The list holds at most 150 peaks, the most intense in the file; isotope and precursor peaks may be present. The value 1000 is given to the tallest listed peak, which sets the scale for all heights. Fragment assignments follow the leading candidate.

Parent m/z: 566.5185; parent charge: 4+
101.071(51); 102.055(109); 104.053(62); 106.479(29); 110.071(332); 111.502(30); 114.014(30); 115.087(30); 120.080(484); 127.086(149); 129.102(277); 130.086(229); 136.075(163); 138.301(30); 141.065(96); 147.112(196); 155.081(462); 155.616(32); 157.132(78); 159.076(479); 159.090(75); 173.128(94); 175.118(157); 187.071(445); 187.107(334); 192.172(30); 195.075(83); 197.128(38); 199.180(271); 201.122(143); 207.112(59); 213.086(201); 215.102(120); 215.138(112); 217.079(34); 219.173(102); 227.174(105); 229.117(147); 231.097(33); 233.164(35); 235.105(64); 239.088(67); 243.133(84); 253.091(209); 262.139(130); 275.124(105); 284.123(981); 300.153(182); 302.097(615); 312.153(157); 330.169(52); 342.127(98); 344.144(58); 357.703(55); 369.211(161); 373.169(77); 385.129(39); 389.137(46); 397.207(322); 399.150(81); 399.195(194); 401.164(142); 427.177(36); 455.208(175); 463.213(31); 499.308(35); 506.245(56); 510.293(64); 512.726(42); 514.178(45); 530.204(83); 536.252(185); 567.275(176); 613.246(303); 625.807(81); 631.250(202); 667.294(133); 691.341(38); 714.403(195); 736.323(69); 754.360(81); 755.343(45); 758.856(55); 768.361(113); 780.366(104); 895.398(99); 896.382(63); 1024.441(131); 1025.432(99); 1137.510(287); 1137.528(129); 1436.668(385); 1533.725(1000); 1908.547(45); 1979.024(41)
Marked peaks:
147.11 → y1
262.14 → y2
399.20 → y3
536.25 → y4
667.29 → y5
780.37 → y6
895.40 → y7
1024.44 → y8
512.73 → y8^2
1137.53 → y9
625.81 → y10^2
1436.67 → y12
1533.73 → y13
187.07 → b2
302.10 → b3
401.16 → b4
530.20 → b5
631.25 → b6
129.10 → y1-H2O
130.09 → y1-NH3
758.86 → y13-NH3^2
613.25 → b6-H2O
159.08 → a2
373.17 → a4
284.12 → internal PGE
300.15 → internal GEI
344.14 → internal DVE
397.21 → internal PGEI
102.06 → imm. E
104.05 → imm. M
110.07 → imm. H
Proposed peptides: {"DADVETVPGEILEDLMHHDK": "confident"}
Mods: none
Formula: C96H151N25O36S
Calculated monoisotopic mass: 2262.0474 Da
Precursor error: -1.1 ppm
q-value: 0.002
Protein: Anp1 protein (DASC09_046970, A0AAV5QSJ7)
Neutral mass: 2262.045 Da

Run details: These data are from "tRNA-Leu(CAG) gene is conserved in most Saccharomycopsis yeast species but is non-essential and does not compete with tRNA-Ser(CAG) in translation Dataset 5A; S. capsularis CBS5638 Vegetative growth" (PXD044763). Biological source: Saccharomycopsis capsularis. Conditions of this sample: strain: CBS5638; material: cells; time: 3 days (vegetative growth); medium: YPD agar. enzyme=trypsin. For these measurements the instrument was Q Exactive. The peak lists were processed by MaxQuant, which moves fragments of known charge to their 1+ m/z.